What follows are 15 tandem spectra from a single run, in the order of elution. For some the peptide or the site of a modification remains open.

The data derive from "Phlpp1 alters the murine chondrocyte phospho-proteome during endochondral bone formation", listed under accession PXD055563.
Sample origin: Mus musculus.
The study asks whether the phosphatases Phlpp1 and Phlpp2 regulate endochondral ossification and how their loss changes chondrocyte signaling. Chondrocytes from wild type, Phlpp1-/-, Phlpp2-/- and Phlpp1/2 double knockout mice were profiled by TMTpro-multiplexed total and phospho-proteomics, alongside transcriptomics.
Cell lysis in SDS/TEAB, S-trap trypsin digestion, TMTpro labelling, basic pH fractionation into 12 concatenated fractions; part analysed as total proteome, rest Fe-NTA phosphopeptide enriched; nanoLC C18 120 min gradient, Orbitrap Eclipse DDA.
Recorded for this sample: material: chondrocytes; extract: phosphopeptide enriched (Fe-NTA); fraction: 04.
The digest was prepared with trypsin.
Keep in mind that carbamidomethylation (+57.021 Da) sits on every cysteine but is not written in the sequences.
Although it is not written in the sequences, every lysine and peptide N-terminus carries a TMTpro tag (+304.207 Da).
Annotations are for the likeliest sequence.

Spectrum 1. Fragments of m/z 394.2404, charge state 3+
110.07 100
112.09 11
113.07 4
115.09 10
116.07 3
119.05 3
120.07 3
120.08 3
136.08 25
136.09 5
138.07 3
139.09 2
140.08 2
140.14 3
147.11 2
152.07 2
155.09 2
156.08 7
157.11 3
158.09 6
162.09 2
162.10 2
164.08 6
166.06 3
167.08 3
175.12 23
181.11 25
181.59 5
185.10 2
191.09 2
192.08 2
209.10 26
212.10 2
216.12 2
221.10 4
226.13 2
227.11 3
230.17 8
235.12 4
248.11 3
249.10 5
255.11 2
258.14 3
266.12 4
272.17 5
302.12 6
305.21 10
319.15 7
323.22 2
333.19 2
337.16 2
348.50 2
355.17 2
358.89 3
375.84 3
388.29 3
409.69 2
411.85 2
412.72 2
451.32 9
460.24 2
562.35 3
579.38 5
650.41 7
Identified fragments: -
Plausible peptides: unassigned

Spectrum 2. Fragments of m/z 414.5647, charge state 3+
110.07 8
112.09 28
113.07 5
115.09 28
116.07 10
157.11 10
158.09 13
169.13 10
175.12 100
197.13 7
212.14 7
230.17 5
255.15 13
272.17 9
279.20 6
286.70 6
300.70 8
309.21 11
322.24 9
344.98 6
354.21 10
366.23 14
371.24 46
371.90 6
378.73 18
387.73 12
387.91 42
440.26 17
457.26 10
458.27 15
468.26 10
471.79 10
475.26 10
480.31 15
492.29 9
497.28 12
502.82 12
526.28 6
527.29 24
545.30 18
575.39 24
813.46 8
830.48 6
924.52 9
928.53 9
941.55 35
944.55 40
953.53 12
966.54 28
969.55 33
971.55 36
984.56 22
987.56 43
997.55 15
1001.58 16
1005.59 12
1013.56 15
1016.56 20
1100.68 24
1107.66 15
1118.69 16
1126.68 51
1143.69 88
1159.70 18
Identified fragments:
175.12  y1
371.24  y3
458.27  y4
309.21  b2²⁺
157.11  y1-H2O
158.09  y1-NH3
354.21  y3-NH3
440.26  y4-H2O
527.29  y5-H3PO4
300.70  b2-NH3²⁺
112.09  imm(R-NH3)
Plausible peptides:
1) RRS[+79.9663]SPVR (low)
2) RRSS[+79.9663]PVR (very low)

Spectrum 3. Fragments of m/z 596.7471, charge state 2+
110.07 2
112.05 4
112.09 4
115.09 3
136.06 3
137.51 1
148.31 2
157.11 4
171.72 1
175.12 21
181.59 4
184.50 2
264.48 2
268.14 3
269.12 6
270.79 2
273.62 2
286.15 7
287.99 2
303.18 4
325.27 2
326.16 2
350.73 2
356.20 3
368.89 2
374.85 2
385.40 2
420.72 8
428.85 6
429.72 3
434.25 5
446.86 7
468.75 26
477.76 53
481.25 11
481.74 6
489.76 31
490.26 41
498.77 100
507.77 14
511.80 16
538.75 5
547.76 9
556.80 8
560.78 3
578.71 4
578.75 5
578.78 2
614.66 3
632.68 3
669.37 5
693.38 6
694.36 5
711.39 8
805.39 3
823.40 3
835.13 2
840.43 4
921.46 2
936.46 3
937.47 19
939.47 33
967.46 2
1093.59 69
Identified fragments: -
Plausible peptides: none found

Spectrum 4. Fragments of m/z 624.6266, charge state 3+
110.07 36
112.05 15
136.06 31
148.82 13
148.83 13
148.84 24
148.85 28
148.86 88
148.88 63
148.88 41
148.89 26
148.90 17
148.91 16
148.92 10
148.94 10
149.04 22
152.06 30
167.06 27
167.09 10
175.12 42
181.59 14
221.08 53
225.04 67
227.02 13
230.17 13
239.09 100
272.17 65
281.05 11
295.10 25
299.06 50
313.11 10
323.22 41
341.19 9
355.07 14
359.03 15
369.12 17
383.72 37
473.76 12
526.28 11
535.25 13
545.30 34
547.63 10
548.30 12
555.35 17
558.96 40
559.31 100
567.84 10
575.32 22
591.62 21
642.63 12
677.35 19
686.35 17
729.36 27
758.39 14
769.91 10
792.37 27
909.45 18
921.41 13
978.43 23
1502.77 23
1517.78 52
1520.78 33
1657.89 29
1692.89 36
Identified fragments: -
Plausible peptides: no confident match

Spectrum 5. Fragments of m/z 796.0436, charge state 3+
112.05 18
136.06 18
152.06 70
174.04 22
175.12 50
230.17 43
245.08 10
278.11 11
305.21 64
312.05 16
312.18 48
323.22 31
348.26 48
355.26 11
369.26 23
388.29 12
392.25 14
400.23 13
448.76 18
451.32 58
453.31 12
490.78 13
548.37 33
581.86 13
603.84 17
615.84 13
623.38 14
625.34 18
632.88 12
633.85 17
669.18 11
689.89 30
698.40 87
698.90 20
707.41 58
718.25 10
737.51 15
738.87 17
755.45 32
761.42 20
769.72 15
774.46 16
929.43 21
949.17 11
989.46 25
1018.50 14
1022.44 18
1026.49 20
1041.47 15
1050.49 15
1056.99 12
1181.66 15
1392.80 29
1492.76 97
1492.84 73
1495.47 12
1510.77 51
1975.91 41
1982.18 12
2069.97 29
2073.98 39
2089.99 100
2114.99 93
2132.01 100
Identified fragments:
175.12  y1
400.23  y3
448.76  y7²⁺
633.85  y10²⁺
1510.77  y12
392.25  b1
625.34  y10-NH3²⁺
1492.76  y12-H2O
1022.44  b7-H3PO4
305.21  intact tag
Plausible peptides:
1) SMS[+79.9663]ADEDLQEPSRRPQR (moderate)
2) S[+79.9663]MSADEDLQEPSRRPQR (very low)

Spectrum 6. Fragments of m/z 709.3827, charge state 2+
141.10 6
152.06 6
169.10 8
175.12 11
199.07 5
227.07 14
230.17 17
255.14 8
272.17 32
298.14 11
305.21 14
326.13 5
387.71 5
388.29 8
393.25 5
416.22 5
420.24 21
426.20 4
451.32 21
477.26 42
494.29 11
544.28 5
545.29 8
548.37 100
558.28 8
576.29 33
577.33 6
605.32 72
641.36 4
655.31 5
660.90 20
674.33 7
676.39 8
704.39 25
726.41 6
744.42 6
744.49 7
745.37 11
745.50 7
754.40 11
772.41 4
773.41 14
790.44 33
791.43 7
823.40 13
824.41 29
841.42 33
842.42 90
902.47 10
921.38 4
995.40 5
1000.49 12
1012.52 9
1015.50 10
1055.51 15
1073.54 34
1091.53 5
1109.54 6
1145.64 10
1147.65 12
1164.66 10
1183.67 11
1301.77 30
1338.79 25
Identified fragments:
451.32  y1
548.37  y2
744.49  y4
420.24  b1
576.29  b3-H3PO4
772.41  b5-H3PO4
305.21  intact tag
Plausible peptides:
1) DSS[+79.9663]PVPK (low)
2) DS[+79.9663]SPVPK (very low)

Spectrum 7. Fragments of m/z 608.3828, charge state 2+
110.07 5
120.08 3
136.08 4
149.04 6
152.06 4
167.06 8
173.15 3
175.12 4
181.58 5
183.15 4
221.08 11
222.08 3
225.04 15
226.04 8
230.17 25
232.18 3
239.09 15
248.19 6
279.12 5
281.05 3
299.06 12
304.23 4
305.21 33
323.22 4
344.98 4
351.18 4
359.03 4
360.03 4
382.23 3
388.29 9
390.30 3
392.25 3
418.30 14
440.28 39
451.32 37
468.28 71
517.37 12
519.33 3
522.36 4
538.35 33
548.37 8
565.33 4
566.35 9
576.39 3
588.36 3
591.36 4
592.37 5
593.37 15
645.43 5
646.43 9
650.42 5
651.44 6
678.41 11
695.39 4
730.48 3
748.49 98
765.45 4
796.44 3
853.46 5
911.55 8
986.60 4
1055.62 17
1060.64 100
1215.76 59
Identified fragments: -
Plausible peptides: unassigned

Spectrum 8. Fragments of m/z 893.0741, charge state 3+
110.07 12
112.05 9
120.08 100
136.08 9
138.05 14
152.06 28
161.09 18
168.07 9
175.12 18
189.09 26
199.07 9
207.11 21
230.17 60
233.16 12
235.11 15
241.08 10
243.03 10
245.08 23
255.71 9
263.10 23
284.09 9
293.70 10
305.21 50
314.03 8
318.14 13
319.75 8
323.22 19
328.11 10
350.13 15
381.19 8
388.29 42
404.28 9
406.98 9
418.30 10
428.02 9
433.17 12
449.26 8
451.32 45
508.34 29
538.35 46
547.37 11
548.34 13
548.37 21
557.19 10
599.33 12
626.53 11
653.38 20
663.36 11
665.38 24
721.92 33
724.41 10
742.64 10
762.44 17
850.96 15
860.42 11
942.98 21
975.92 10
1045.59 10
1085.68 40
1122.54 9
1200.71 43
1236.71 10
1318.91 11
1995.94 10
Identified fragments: -
Plausible peptides: unknown

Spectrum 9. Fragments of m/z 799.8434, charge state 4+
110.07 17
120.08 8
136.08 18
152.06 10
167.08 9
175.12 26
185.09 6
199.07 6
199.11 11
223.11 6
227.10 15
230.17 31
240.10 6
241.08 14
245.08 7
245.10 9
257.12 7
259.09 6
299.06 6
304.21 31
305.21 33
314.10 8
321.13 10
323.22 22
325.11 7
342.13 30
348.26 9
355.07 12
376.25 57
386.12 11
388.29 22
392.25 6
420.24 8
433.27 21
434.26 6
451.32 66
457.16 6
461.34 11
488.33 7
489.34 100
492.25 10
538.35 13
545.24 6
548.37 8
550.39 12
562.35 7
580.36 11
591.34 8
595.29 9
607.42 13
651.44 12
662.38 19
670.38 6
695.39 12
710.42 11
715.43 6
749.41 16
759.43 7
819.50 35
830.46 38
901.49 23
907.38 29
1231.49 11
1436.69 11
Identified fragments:
451.32  y1
580.36  y2
376.25  b1
907.38  b4
562.35  y2-H2O
348.26  a1
120.08  imm(F)
136.08  imm(Y)
305.21  intact tag
Plausible peptides:
1) AQCY[+79.9663]M[+15.9949]DT[+79.9663]EQFEEAVRDYEK (very low)
2) AQCY[+79.9663]M[+15.9949]DTEQFEEAVRDY[+79.9663]EK (very low)
3) AQCYM[+15.9949]DT[+79.9663]EQFEEAVRDY[+79.9663]EK (very low)

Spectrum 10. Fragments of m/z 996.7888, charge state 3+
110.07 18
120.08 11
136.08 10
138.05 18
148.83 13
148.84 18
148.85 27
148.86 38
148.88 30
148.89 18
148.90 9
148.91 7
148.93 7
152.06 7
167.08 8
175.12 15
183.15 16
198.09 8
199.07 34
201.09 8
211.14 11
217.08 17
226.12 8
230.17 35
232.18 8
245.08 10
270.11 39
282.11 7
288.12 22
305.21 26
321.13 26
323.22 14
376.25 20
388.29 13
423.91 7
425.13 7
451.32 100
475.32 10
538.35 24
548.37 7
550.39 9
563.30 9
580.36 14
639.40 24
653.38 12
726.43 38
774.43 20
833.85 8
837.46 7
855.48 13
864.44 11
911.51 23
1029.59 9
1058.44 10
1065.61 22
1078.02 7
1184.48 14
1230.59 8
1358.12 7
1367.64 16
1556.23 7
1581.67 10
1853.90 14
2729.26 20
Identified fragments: -
Plausible peptides: unassigned

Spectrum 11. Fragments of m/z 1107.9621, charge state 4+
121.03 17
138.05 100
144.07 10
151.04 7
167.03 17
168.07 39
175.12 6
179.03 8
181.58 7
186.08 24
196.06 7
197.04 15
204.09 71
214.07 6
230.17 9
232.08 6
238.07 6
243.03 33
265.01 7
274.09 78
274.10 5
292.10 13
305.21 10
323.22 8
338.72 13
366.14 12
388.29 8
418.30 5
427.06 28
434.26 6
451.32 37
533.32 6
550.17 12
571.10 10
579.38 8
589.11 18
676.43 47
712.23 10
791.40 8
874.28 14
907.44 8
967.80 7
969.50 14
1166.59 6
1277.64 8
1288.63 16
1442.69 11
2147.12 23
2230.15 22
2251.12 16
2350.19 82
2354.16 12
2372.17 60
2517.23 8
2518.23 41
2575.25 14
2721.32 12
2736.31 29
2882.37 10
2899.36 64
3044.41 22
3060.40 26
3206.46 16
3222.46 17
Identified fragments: -
Plausible peptides: unidentified

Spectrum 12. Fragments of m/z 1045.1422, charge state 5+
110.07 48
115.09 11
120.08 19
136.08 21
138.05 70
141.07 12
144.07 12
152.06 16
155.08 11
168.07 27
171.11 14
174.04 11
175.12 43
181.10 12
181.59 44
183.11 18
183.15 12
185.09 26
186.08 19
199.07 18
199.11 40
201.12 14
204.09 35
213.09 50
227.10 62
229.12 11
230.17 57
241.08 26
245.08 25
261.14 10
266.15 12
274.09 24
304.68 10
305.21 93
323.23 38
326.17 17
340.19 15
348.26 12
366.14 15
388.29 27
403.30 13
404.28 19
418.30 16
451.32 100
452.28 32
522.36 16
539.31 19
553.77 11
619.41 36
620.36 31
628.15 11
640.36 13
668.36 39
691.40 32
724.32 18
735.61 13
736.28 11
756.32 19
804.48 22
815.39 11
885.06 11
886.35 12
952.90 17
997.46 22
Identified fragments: -
Plausible peptides: unknown

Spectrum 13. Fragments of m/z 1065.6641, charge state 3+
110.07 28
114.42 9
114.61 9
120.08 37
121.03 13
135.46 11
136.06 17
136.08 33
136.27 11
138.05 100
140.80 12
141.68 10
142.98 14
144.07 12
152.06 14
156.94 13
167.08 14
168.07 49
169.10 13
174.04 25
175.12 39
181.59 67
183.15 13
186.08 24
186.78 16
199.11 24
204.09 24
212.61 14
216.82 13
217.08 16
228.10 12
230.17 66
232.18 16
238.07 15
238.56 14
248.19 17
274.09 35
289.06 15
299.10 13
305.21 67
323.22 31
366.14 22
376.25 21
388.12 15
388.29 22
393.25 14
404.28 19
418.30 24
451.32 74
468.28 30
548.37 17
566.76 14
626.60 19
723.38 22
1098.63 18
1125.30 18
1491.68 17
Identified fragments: -
Plausible peptides: unknown

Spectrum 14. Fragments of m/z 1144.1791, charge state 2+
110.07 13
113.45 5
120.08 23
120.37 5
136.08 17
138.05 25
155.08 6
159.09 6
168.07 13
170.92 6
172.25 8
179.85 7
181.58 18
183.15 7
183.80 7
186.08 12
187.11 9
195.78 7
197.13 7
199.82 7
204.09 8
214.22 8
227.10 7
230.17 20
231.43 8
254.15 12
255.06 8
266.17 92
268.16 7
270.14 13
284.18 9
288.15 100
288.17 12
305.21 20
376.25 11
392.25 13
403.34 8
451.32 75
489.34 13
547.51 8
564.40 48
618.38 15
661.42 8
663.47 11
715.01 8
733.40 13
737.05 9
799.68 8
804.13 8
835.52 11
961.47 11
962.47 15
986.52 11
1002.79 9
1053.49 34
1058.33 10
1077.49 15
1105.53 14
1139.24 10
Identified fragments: -
Plausible peptides: no reliable match

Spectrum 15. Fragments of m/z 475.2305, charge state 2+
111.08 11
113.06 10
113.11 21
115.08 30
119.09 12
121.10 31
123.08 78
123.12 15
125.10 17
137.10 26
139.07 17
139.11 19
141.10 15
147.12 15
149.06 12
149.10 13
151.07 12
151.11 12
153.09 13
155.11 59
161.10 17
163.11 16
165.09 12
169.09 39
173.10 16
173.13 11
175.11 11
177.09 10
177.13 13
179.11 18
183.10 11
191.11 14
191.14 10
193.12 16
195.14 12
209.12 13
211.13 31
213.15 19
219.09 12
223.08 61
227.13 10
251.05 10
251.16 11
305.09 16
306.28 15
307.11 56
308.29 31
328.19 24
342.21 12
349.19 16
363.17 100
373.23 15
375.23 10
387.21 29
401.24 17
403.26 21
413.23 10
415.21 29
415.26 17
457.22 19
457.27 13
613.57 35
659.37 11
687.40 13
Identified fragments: -
Plausible peptides: unassigned